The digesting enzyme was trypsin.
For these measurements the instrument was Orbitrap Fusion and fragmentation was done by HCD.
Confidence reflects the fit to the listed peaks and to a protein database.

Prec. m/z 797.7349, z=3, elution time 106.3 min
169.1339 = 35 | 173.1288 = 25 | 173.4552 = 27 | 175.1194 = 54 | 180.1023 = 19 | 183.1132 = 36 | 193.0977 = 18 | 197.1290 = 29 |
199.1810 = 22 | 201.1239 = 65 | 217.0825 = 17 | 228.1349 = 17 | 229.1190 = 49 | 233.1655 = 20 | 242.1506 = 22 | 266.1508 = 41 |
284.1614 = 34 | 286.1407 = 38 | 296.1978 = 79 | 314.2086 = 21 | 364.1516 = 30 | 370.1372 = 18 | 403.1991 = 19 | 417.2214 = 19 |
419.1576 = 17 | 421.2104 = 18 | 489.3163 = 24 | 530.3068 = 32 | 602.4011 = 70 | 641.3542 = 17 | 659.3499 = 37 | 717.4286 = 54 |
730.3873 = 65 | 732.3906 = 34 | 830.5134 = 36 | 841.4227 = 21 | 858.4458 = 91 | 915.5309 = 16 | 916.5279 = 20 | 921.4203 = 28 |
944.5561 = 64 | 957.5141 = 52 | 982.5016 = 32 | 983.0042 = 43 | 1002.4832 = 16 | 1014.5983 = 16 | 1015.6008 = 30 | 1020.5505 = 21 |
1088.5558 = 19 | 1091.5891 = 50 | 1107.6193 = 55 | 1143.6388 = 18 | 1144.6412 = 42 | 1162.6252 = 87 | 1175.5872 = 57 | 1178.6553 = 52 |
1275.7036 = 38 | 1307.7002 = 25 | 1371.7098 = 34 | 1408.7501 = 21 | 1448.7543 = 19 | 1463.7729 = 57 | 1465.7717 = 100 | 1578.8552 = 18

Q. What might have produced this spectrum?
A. LM(ox)ETTTIDVPVSMVQAEIQNR
Posterior probability: 99%

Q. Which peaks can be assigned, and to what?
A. 175.12 y1; 417.22 y3; 530.31 y4; 659.35 y5; 730.39 y6; 858.45 y7; 957.51 y8; 1088.56 y9; 1175.59 y10; 1371.71 y12; 921.42 b8; 841.42 y7-NH3; 421.21 y7-NH3++; 197.13 b2-CH4SO; 1002.48 b9-H2O; 266.15 int PVS-H2O; 284.16 int PVS; 296.20 int VPV
Probable second peptide in the scan: IDGYTDFIGTEAYNLDLSVKR (3+, m/z 797.40): 229.12 b2; 286.14 b3; 489.32 y4; 602.40 y5; 717.43 y6; 830.51 y7; 944.56 y8; 1107.62 y9; 1178.66 y10; 1307.70 y11; 1408.75 y12; 1465.77 y13; 1578.86 y14